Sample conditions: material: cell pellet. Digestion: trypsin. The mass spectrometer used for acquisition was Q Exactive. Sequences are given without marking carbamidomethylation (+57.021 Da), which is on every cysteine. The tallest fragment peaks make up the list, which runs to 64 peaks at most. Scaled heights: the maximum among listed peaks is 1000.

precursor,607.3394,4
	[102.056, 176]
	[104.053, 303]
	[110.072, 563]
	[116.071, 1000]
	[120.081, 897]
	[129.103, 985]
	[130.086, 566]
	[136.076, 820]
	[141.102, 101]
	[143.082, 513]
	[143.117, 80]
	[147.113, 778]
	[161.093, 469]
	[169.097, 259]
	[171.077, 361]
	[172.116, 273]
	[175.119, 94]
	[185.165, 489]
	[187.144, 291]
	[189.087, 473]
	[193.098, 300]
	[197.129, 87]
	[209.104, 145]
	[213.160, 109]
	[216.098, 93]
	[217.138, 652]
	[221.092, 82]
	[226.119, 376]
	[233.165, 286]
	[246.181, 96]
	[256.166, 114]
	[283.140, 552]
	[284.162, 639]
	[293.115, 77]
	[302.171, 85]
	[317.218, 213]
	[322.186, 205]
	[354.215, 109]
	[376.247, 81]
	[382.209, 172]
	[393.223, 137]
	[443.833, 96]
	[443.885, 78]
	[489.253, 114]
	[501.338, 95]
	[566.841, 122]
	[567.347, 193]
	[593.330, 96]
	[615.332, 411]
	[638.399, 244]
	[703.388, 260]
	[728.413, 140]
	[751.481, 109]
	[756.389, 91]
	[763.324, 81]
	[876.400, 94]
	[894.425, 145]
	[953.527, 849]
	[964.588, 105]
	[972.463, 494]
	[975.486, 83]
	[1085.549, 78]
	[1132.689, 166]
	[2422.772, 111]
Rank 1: STLVGYEDKSTIPANVLHAIAVK (highly likely)
Theoretical neutral mass: 2425.3217 Da; Backbone bonds with an ion: 10 of 22; Protein: Peptidase S24 (FUT82_12545, A0AAE6IWX2); Location: 34-56; Residues whose order the peaks leave open: S1-T2, V4-I12, P13-A14, N15-V16, A19-I20
Annotation:
- immonium E, 102.056
- immonium H, 110.072
- y1-H2O, 129.103
- y1-NH3, 130.086
- immonium Y, 136.076
- y1, 147.113
- a2, 161.093
- b2-H2O, 171.077
- b2, 189.087
- y2, 246.181
- internal-AIA, 256.166
- internal-PAN, 283.140
- b3-H2O, 284.162
- b3, 302.171
- y3, 317.218
- internal-LHA, 322.186
- y7 2+, 376.247
- internal-PANV, 382.209
- internal-HAIA, 393.223
- y5, 501.338
- y11 2+, 566.841
- y6, 638.399
- y7, 751.481
- y9, 964.588
- b9-H2O, 975.486
- y11, 1132.689